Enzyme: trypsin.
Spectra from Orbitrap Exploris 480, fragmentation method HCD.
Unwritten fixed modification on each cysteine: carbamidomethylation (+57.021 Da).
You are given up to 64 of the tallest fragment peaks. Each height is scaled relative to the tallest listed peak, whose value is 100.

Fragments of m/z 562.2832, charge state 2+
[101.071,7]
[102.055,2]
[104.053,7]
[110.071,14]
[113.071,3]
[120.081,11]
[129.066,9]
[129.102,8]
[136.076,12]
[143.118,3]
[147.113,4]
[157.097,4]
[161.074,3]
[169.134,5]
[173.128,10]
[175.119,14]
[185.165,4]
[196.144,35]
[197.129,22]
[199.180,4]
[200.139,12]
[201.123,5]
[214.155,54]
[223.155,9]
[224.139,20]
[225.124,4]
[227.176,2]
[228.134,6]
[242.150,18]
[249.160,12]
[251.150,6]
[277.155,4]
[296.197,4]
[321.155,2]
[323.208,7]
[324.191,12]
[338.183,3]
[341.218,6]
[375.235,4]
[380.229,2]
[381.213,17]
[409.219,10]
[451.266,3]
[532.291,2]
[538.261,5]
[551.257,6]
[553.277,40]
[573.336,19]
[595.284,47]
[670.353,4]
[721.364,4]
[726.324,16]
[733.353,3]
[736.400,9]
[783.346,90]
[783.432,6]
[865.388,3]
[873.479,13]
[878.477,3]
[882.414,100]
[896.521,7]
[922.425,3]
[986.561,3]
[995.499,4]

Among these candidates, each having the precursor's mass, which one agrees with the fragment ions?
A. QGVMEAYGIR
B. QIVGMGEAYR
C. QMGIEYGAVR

It's B: QIVGMGEAYR. Number of matched b and y ions: 2 for A, 11 for B and 2 for C.

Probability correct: 0.99
Labelled peaks:
101.071,a1
102.055,imm E
104.053,imm M
129.102,internal-VG-28
136.076,imm Y
157.097,internal-VG
175.119,y1
214.155,a2
224.139,b2-18
225.124,b2-17
242.150,b2
321.155,y2-17
323.208,b3-18
324.191,b3-17
338.183,y2
341.218,b3
380.229,b4-18
381.213,b4-17
409.219,y3
538.261,y4
553.277,p-18^2
595.284,y5
726.324,y6
783.346,y7
865.388,y8-17
882.414,y8
995.499,y9